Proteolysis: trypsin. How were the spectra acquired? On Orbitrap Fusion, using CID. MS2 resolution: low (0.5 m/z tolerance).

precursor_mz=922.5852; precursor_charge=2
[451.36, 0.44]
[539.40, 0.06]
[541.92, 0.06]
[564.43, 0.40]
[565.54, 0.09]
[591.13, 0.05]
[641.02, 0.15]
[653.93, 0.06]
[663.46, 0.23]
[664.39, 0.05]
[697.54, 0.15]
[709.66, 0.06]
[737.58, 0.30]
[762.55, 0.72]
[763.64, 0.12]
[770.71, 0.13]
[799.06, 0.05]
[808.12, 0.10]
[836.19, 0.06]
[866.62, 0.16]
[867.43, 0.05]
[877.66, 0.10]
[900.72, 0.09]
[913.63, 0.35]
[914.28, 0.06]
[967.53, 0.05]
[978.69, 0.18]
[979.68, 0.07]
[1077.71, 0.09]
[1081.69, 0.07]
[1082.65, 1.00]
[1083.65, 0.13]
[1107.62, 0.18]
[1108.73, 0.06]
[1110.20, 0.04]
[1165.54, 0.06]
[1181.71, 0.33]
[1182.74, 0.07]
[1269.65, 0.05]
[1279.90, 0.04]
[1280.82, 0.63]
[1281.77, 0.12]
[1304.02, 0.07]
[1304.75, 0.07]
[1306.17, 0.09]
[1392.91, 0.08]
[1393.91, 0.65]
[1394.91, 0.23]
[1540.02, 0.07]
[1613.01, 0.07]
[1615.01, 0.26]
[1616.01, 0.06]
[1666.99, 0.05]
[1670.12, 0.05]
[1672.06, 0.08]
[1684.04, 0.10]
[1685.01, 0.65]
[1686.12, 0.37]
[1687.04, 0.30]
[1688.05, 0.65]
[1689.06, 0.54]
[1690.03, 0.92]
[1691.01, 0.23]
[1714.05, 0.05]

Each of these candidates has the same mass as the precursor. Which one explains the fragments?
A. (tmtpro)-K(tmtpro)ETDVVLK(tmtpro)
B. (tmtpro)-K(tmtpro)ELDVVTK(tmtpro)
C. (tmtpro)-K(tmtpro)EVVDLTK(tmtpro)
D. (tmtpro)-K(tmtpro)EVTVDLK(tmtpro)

The answer is A, (tmtpro)-K(tmtpro)ETDVVLK(tmtpro).

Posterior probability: 0.99
Peaks accounted for:
451.36,y_1 +K(tmtpro)
564.43,y_2 +L
663.46,y_3 +V
762.55,y_4 +V
877.66,y_5 +D
978.69,y_6 +T
1107.62,y_7 +E
737.58,b_1 +(tmtpro)-K(tmtpro)
866.62,b_2 +E
967.53,b_3 +T
1082.65,b_4 +D
541.92,b_4^2
1181.71,b_5 +V
1280.82,b_6 +V
641.02,b_6^2
1393.91,b_7 +L
697.54,b_7^2
709.66,a_1
913.63,parent-18^2
565.54,y_2+i
664.39,y_3+i
763.64,y_4+i
867.43,b_2+i
979.68,y_6+i
1083.65,b_4+i
1108.73,y_7+i
1182.74,b_5+i
1281.77,b_6+i
1394.91,b_7+i